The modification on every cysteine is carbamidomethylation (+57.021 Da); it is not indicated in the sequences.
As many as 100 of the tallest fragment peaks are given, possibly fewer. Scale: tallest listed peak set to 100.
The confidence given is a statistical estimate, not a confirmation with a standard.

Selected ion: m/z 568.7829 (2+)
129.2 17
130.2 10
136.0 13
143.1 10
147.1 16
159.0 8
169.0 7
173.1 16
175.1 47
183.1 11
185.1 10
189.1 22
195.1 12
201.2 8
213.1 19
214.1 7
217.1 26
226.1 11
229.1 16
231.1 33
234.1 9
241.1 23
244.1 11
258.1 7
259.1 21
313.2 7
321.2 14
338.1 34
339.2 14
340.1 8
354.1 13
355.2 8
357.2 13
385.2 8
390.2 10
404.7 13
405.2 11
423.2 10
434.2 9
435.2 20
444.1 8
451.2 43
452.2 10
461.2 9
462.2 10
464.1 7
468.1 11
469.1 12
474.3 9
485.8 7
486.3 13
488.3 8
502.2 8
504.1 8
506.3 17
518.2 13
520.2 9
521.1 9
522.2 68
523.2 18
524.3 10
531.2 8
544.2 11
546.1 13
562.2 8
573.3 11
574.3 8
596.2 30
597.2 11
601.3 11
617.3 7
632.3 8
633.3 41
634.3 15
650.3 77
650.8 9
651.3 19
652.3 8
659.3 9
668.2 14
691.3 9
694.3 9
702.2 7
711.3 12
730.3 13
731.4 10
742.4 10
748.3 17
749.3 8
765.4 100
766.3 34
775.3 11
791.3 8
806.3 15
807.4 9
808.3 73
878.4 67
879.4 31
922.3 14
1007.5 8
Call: EELDQALYR
How sure: 99%
Other candidates: none found
Modified residues: none | Formula: C49H77N13O18 | Calculated monoisotopic mass: 1135.5510 Da | Error: +0.3 ppm | Share of listed intensity explained: 44% | Bond coverage: 8 of 8 | Protein match: Uncharacterized protein (Tery_0151, Q11A28) | Observed mass: 1135.551 Da | Stretches of unproven order: none
Fragment assignments: y1 = 175.1; y2 = 338.1; y3 = 451.2; y4 = 522.2; y5 = 650.3; y6 = 765.4; y7 = 878.4; y8 = 1007.5; b2 = 259.1; y3-NH3 = 434.2; y5-NH3 = 633.3; y6-NH3 = 748.3; b2-H2O = 241.1; b3-H2O = 354.1; b6-H2O = 668.2; a2 = 231.1; Imm-Y = 136.0; y3 isotope = 452.2; y4 isotope = 523.2; y5-NH3 isotope = 634.3; y6-NH3 isotope = 749.3; y6 isotope = 766.3; y7 isotope = 879.4

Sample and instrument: Sample species: Trichodesmium erythraeum IMS101. Sample conditions: strain: IMS101. Cleaved with trypsin. MS instrument: Orbitrap Fusion. Fragment m/z values are accurate only to about 0.5.